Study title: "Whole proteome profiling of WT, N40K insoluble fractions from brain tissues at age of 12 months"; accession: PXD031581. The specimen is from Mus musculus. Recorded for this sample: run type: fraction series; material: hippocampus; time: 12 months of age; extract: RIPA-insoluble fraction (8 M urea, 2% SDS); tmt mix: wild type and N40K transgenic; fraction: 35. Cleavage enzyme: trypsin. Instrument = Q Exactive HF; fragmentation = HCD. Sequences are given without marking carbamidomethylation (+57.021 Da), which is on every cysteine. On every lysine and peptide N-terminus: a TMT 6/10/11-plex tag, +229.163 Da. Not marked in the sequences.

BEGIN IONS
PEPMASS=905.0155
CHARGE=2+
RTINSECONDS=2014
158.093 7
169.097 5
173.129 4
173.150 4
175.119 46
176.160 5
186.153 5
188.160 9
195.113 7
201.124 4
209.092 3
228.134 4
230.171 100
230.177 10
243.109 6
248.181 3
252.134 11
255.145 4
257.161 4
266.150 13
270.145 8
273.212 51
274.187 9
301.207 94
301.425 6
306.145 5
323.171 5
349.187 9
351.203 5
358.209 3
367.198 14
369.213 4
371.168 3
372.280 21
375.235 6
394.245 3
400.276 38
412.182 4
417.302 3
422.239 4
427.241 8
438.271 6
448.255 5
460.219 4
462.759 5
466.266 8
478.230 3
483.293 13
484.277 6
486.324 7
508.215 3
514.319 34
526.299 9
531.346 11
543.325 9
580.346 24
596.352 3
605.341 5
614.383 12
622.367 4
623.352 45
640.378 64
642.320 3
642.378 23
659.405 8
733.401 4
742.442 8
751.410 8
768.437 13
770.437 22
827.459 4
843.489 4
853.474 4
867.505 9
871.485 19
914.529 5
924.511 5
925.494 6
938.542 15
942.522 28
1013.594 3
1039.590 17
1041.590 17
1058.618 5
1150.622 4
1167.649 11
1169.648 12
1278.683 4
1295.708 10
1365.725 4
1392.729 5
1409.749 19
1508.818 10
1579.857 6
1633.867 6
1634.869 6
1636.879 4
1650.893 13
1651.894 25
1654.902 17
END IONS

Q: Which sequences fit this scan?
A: AVNQQTAVQPPATVR
Confidence: near certain

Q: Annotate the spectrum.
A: 175.119 = y1, 274.187 = y2, 375.235 = y3, 543.325 = y5, 640.378 = y6, 768.437 = y7, 867.505 = y8, 938.542 = y9, 1039.590 = y10, 1167.649 = y11, 1295.708 = y12, 1409.749 = y13, 1508.818 = y14, 301.207 = b1, 400.276 = b2, 514.319 = b3, 642.378 = b4, 770.437 = b5, 871.485 = b6, 942.522 = b7, 1041.590 = b8, 1169.648 = b9, 158.093 = y1-NH3, 257.161 = y2-NH3, 358.209 = y3-NH3, 526.299 = y5-NH3, 622.367 = y6-H2O, 623.352 = y6-NH3, 751.410 = y7-NH3, 1150.622 = y11-NH3, 1278.683 = y12-NH3, 1392.729 = y13-NH3, 853.474 = b6-H2O, 924.511 = b7-H2O, 925.494 = b7-NH3, 273.212 = a1, 372.280 = a2, 486.324 = a3, 614.383 = a4, 742.442 = a5, 843.489 = a6, 914.529 = a7, 1013.594 = a8, 169.097 = PA internal, 173.129 = TV-CO internal, 195.113 = PP internal, 201.124 = TV internal, 228.134 = VQ internal, 243.109 = NQ internal, 252.134 = PAT-H2O internal, 266.150 = PPA internal, 270.145 = PAT internal, 323.171 = QPP internal, 367.198 = PPAT internal, 369.213 = PATV internal, 371.168 = NQQ internal, 422.239 = VQPP internal, 466.266 = PPATV internal, 230.171 = tag ion